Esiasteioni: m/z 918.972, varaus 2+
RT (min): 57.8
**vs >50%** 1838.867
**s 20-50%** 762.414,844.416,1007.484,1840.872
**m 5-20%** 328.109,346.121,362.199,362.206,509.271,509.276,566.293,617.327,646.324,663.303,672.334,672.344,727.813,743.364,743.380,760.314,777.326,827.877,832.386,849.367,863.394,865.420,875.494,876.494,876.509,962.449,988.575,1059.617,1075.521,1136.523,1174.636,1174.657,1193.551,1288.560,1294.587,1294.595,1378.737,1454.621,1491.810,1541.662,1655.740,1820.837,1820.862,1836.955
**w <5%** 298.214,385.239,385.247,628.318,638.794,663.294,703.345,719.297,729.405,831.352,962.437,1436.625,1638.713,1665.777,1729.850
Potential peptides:
- C[Carbamidomethyl]NAIGFSGADGNLITAKK (confidence 60%)
- something unlisted (confidence 40%)
Fragment matches: 1174.636 (y12), 1378.737 (y14 +GF), 1491.810 (y15 +I), 346.121 (b3 +C[Carbamidomethyl]NA), 663.294 (b6 +IGF), 328.109 (b3-18)
Further peaks fit a co-eluting peptide: LALSC[Carbamidomethyl]TGEYTAYFGGTK/2 at m/z 919.94, with 298.214 (b3), 362.206 (y4), 385.247 (b4), 509.276 (y5), 646.324 (b6), 672.334 (y6), 703.345 (b7), 743.380 (y7), 832.386 (b8), 1007.484 (y9), 1136.523 (y10), 1193.551 (y11), 1294.595 (y12), 1454.621 (y13), 1541.662 (y14)

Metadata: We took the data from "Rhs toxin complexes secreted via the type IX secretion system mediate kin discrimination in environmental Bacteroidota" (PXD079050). Sample organism: Chryseobacterium nematophagum. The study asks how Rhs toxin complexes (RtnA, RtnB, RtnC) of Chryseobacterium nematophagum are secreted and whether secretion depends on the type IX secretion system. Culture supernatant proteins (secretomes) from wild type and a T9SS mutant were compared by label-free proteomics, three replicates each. Sample details: material: culture supernatant (secreted proteins); genotype: wild type; time: overnight culture; extract: TCA precipitation. Digestion protease: trypsin. Instrument: timsTOF HT.